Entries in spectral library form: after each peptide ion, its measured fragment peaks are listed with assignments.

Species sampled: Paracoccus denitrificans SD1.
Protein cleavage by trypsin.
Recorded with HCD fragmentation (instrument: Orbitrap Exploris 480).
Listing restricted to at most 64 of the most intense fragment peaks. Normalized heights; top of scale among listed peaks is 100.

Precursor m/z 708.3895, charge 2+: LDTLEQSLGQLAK
101.071 [9] "imm. Q"
102.055 [10] "imm. E"
110.072 [9]
120.081 [12]
129.102 [18] "y1-H2O"
130.086 [13] "y1-NH3"
136.076 [12]
141.103 [7]
143.118 [6] "int LG-CO"
147.113 [23] "y1"
155.082 [10]
169.097 [9]
169.133 [8]
171.113 [8] "int LG"
173.092 [8]
175.119 [11]
183.113 [9]
185.165 [12]
187.144 [41] "int TL-CO"
197.129 [6] "int TL-H2O"
201.123 [23] "a2"
215.139 [26] "int TL"
217.082 [10] "int DT"
218.150 [27] "y2"
229.118 [55] "b2"
243.134 [15] "int LE"
258.108 [6] "int EQ"
284.124 [10]
284.161 [10]
286.139 [7]
299.170 [9] "int LGQ"
302.134 [8]
312.155 [56] "b3-H2O"
330.166 [72] "b3"
331.233 [19] "y3"
344.181 [10] "int TLE"
397.244 [17]
415.261 [8]
425.240 [11] "b4-H2O"
441.198 [9]
443.249 [6] "b4"
459.207 [10] "int DTLE"
459.293 [6] "y4"
516.315 [46] "y5"
539.270 [7]
572.284 [9]
629.398 [23] "y6"
716.430 [62] "y7"
746.386 [9]
747.386 [9]
826.473 [7] "y8-H2O"
827.461 [33] "y8-NH3"
844.489 [54] "y8"
875.416 [8]
879.429 [7]
938.488 [7]
955.522 [18] "y9-H2O"
956.510 [10] "y9-NH3"
973.530 [100] "y9"
1077.520 [8]
1086.617 [24] "y10"
1187.665 [17] "y11"
1188.646 [6]
1302.694 [10] "y12"
Certainty: very strong

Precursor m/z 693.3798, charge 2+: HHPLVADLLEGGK
101.071 [6]
110.072 [40] "imm. H"
119.049 [4]
120.081 [5]
123.516 [5]
127.087 [5]
129.102 [15] "y1-H2O"
130.086 [3] "y1-NH3"
136.076 [36]
147.113 [13] "y1"
159.092 [3]
175.119 [8]
197.128 [3]
202.109 [10]
211.144 [3] "int PL"
215.139 [3]
217.134 [3]
221.092 [3]
235.118 [3] "int HP"
247.130 [21] "a2"
258.098 [63]
258.158 [7]
261.156 [10] "y3"
275.125 [100] "b2"
276.171 [3]
278.114 [8]
286.155 [59]
294.181 [44]
310.213 [4] "int PLV"
349.186 [7]
359.240 [3]
366.202 [3] "y7^2"
390.198 [5] "y4"
399.239 [21]
400.242 [27]
407.265 [22]
408.268 [25]
446.272 [22]
496.275 [6] "int PLVAD"
503.281 [5] "y5"
545.341 [4]
547.310 [5] "y11-H2O^2"
556.327 [4] "y11^2"
594.348 [11]
609.360 [5] "int PLVADL"
615.846 [14] "y12-H2O^2"
616.357 [13]
624.852 [13] "y12^2"
632.376 [5]
634.317 [18]
696.925 [5]
722.445 [3]
731.395 [7] "y7"
802.427 [7] "y8"
851.488 [5]
853.491 [11]
853.989 [18]
901.500 [5] "y9"
915.113 [3]
991.477 [5]
991.811 [4]
992.142 [4]
1014.575 [4] "y10"
1111.636 [92] "y11"
Certainty: very strong

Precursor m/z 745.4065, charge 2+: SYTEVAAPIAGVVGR
104.053 [10]
110.071 [7]
117.103 [9]
120.081 [11]
129.102 [7]
136.076 [18] "imm. Y"
158.101 [8]
175.119 [24] "y1"
201.123 [7]
203.121 [44]
211.108 [8]
223.108 [21] "a2"
228.134 [21]
229.118 [7]
231.097 [10]
231.117 [32]
251.102 [16] "b2"
299.172 [6]
302.153 [33]
306.145 [9]
319.140 [11]
330.166 [8] "int TEV"
334.139 [15] "b3-H2O"
339.166 [7]
352.149 [10] "b3"
373.190 [14]
390.178 [10]
413.166 [7]
418.205 [39]
431.177 [6]
458.241 [13]
463.183 [18] "b4-H2O"
481.192 [10] "b4"
486.235 [7]
499.302 [11]
533.231 [17]
534.225 [6]
562.249 [10] "b5-H2O"
604.268 [14]
633.290 [7] "b6-H2O"
646.370 [8]
674.389 [10]
751.336 [21]
768.472 [100] "y8"
775.412 [14]
816.459 [17]
817.433 [11]
839.511 [48] "y9"
874.440 [48]
882.374 [25]
910.547 [83] "y10"
945.502 [27]
953.415 [34]
987.522 [36]
1005.509 [11]
1009.614 [28] "y11"
1100.606 [11]
1116.476 [26]
1138.659 [8] "y12"
1187.516 [13]
1191.581 [9]
1239.703 [7] "y13"
1258.548 [21]
1262.621 [28]
Certainty: very strong